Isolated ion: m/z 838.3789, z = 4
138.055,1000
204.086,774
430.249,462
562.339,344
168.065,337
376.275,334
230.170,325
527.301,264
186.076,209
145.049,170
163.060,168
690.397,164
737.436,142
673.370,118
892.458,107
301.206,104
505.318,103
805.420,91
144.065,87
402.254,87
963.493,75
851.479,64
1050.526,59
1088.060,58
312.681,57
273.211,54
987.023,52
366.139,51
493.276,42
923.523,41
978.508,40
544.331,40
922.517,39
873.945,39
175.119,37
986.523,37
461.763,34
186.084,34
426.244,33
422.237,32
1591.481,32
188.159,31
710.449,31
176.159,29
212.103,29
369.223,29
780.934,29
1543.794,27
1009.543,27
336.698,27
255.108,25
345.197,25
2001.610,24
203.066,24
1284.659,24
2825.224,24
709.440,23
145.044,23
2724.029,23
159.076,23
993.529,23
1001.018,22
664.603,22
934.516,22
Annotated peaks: 138.06 = HexNAc fragment oxonium; 204.09 = HexNAc oxonium; 430.25 = b2; 562.34 = y3; 168.07 = HexNAc-2H2O oxonium; 376.28 = y1; 230.17 = intact tag; 527.30 = b3; 186.08 = HexNAc-H2O oxonium; 690.40 = y4; 737.44 = b5; 673.37 = y4-NH3; 892.46 = y6; 301.21 = b1; 505.32 = y2; 805.42 = y5; 144.07 = HexNAc fragment oxonium; 402.25 = a2; 963.49 = y7; 851.48 = b6; 1050.53 = y8; 1088.06 = Y1++; 273.21 = a1; 987.02 = Y0++ isotope; 366.14 = HexHexNAc oxonium; 493.28 = internal PPLNA; 923.52 = b7 isotope; 544.33 = y3-H2O; 922.52 = b7; 986.52 = Y0++; 422.24 = internal PPLN; 1009.54 = b8; 336.70 = y4-H2O++; 203.07 = internal SD; 709.44 = a5; 159.08 = internal AS
Possible peptides: {"[+229.1629]-AEPPLN[+1378.4757]ASASDQGEK[+229.1629]": 0.90}
Mods: a TMT 6/10/11-plex tag on the N-terminus, an N-glycan of composition HexNAc2Hex6 on N6 and a TMT 6/10/11-plex tag on K15 | Elemental formula: C130[13C]8H226N22[15N]2O70 | Mass error: -6.2 ppm | Explained intensity: 84% | Bond coverage: 13 of 14 | Source protein: Hypoxia up-regulated protein 1 (HYOU1, Q9Y4L1) | Organism: Homo sapiens | Observed mass: 3349.486 Da

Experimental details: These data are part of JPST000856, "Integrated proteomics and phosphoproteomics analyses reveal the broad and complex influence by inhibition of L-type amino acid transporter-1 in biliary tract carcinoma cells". The sample originates from Homo sapiens. Recorded for this sample: strain: KKU-213; material: biliary tract cancer cells; extract: whole proteome. The sample was digested using trypsin. MS instrument: Q Exactive.